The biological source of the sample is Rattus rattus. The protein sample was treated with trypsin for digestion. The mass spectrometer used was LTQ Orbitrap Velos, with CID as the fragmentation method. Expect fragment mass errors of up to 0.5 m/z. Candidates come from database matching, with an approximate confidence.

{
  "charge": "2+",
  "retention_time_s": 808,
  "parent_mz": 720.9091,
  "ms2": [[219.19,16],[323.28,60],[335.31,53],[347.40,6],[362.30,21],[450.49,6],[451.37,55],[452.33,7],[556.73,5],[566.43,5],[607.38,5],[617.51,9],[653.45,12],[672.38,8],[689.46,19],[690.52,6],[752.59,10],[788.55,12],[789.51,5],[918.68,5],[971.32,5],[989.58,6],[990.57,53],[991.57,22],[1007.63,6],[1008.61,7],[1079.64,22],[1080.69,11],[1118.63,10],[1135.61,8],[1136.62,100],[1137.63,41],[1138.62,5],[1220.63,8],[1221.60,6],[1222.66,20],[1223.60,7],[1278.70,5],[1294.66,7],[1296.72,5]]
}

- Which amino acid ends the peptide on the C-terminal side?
  K, that is, lysine.

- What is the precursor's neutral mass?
  Multiplying (m/z − 1.00728) by 2 gives a neutral mass of 1439.804 Da.

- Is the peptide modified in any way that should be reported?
  Yes, the following: an iTRAQ 8-plex tag on the N-terminus and an iTRAQ 8-plex tag on K8.

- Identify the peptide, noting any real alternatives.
  [iTRAQ8plex]-GPTEVSDK[iTRAQ8plex]
Chance of being right: 99%

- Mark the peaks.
  362.30: b1
451.37: y1
452.33: y1 isotope
566.43: y2
653.45: y3
672.38: b4-NH3
689.46: b4
690.52: b4 isotope
752.59: y4
788.55: b5
789.51: b5 isotope
990.57: b7
991.57: b7 isotope
1079.64: y7
1080.69: y7 isotope

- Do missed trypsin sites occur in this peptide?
  Zero missed sites.

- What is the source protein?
  UPF0729 protein C18orf32 homolog (B1WC88, Rattus norvegicus), residues 62 to 69.

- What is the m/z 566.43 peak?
  m/z 566.43 represents y2, namely the last 2 residues (DK), charge 1+.

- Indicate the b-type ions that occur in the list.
  b1, b4, b5 and b7.